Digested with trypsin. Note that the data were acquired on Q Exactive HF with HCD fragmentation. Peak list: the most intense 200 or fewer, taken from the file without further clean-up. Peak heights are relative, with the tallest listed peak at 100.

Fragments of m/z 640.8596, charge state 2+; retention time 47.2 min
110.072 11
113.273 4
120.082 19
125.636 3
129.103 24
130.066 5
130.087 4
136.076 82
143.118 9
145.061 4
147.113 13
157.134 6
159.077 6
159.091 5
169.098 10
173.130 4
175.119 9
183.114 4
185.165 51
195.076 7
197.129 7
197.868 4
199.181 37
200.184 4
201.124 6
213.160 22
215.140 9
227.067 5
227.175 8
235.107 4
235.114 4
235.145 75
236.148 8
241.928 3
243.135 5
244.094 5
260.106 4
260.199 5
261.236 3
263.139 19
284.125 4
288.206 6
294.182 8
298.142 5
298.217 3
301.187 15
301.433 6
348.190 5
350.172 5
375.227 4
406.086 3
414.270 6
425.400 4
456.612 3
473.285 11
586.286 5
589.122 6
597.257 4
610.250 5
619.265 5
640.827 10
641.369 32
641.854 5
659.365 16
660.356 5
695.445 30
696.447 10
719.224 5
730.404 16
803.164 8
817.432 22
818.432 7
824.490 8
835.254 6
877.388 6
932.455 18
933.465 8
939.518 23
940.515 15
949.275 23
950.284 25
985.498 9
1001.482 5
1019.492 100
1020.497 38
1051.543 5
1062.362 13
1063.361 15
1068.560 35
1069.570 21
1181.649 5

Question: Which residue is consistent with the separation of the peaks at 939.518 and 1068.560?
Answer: The interval measures 129.042 and matches glutamate (E), residue mass 129.043.

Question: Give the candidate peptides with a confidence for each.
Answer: VLEDEPALLGPK (prob. 99%)

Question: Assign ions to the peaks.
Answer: y1-18 129.10, y1-17 130.09, y1 147.11, a2 185.17, b2 213.16, int EPA 298.14, y3 301.19, y4 414.27, y7 695.45, y7 M+1 696.45, y8 824.49, y9 939.52, y9 M+1 940.52, y10 1068.56, y10 M+1 1069.57, y11 1181.65

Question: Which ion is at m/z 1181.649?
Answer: Ion: y11. m/z: 1181.649. Corresponds to the last 11 residues (LEDEPALLGPK), charge 1+.

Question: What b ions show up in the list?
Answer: b2.

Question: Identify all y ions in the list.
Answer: y1, y3, y4, y7, y8, y9, y10 and y11.

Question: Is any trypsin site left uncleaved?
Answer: No, none.